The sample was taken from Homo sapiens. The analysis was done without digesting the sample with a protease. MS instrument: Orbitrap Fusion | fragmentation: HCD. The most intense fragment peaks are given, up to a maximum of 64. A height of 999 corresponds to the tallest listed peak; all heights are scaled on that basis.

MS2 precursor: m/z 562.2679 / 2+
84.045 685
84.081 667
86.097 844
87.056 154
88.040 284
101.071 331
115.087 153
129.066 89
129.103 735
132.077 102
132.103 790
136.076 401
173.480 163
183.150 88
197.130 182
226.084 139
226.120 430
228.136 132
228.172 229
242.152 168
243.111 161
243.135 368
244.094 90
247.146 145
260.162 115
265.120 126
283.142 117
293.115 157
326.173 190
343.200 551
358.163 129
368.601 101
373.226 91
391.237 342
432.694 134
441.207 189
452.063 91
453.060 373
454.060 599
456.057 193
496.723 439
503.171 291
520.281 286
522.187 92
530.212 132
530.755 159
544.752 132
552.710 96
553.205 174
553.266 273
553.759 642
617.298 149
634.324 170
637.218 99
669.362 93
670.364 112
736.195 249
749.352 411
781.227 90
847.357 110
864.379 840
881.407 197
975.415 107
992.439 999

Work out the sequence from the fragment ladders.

The precursor appears at m/z 562.2679 with charge 2+; its neutral mass is 1122.521 Da.

From a start of one proton (1.007), the b ions read from the N-terminal end:
b2 228.172: +227.165 = a gap that could be K + V
b3 391.237: +163.065 = Y
b4 520.281: +129.044 = E
b5 634.324: +114.043 = N
b6 749.352: +115.028 = D
b7 864.379: +115.027 = D
b8 992.439: +128.060 = Q
Delta (MH+ - H2O - last b): 113.08 = L/I

These singly charged ions give only part of the sequence: (227.165 Da)YENDDQL. L stands for leucine or isoleucine, which have the same mass.

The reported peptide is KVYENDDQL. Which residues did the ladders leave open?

227.165: KV, 227.163 by calculation
The whole peptide comes to 1122.519 Da, against 1122.521 measured.

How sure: 99%
Ion assignments: y1 at 132.103 | y2 at 260.162 | b2 at 228.172 | b3 at 391.237 | b4 at 520.281 | b5 at 634.324 | b6 at 749.352 | b7 at 864.379 | b7^2 at 432.694 | b8 at 992.439 | b8^2 at 496.723 | y2-H2O at 242.152 | y2-NH3 at 243.135 | y3-NH3 at 358.163 | b3-H2O at 373.226 | b5-NH3 at 617.298 | b7-NH3 at 847.357 | b8-NH3 at 975.415 | precursor-H2O^2 at 553.266 | precursor-NH3^2 at 553.759 | internal-EN-H2O at 226.084 | internal-EN at 244.094 | internal-YE-CO at 265.120 | internal-YE at 293.115 | internal-YEND at 522.187 | imm E-H2O at 84.045 | imm K-NH3 at 84.081 | imm L/I at 86.097 | imm N at 87.056 | imm D at 88.040 | imm Q at 101.071 | imm Y at 136.076